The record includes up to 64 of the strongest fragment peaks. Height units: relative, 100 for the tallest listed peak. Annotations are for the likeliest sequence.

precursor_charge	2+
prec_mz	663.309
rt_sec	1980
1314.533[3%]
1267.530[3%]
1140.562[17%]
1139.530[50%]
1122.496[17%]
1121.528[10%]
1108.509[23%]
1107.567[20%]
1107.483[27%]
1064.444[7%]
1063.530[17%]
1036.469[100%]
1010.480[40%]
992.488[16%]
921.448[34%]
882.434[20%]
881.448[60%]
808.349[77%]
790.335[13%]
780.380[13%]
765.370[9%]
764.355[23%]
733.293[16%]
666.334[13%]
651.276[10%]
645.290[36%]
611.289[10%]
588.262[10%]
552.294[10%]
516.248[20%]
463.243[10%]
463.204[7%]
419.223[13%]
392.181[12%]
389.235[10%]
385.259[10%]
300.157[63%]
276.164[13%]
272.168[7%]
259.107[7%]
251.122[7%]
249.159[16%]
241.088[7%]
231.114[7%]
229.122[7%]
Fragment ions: y3 +LEK (389.235) | y4 +Y (552.294) | y5 +N (666.334) | y6 +N (780.380) | y7 +T (881.448) | y8 +E (1010.480) | y9 +E (1139.530) | y8-H2O (992.488) | y9-H2O (1121.528) | y9-NH3 (1122.496) | y10-NH3²⁺ (611.289)
Possible peptides:
#1 SVEETNNYLEK	90%
Mods: none
Molecular formula: C56H88N14O23
Calculated mass: 1324.6147 Da
Intensity explained: 27%
Backbone bonds with an ion: 7 of 10
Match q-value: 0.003
Neutral mass: 1324.603 Da

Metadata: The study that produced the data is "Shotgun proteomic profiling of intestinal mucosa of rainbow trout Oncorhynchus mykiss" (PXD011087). Source species: Oncorhynchus mykiss. Recorded for this sample: material: posterior intestinal mucosa; treatment: mock exposure (sterile tryptic soya broth); time: 3 days post exposure; extract: FASP tryptic digest. The proteins underwent trypsin digestion. The instrument used was TripleTOF 5600.